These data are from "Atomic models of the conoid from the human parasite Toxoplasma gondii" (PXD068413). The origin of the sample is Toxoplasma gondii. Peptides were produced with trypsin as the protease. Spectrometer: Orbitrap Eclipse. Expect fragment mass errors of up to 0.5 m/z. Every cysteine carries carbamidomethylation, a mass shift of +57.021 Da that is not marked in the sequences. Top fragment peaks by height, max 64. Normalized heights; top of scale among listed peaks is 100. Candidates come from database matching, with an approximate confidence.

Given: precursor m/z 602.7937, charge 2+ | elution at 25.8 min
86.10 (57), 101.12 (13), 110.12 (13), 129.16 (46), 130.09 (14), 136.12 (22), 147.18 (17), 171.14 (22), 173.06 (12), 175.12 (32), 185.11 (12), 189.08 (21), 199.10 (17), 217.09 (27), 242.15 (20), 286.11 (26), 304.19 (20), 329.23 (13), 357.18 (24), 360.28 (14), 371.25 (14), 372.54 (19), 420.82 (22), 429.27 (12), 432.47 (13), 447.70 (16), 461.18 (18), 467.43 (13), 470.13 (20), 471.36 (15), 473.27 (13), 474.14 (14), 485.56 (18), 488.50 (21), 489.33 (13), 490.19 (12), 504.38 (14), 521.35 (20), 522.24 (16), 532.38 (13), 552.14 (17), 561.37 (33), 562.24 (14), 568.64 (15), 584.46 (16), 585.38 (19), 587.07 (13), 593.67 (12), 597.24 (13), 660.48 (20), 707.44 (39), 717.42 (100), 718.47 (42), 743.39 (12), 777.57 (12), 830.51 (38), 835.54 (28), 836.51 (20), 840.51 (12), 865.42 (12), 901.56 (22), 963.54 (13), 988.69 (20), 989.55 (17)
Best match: SESALGVAAEDR (confident, 99%)
Formula: C48H81N15O21; Monoisotopic mass: 1203.5731 Da; Precursor error: -0.2 ppm; Bonds covered: 7 of 11; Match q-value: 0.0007; From protein: BCS1 family isoform 9, putative (TGME49_243490, S8F6Y6); Precursor neutral mass: 1203.573 Da
Marked peaks: 175.12 (y1) | 561.37 (y5) | 660.48 (y6) | 717.42 (y7) | 830.51 (y8) | 901.56 (y9) | 988.69 (y10) | 217.09 (b2) | 304.19 (b3) | 488.50 (b5) | 473.27 (y4-NH3) | 199.10 (b2-H2O) | 286.11 (b3-H2O) | 357.18 (b4-H2O) | 189.08 (a2) | 86.10 (immonium L/I) | 562.24 (y5 iso1) | 718.47 (y7 iso1)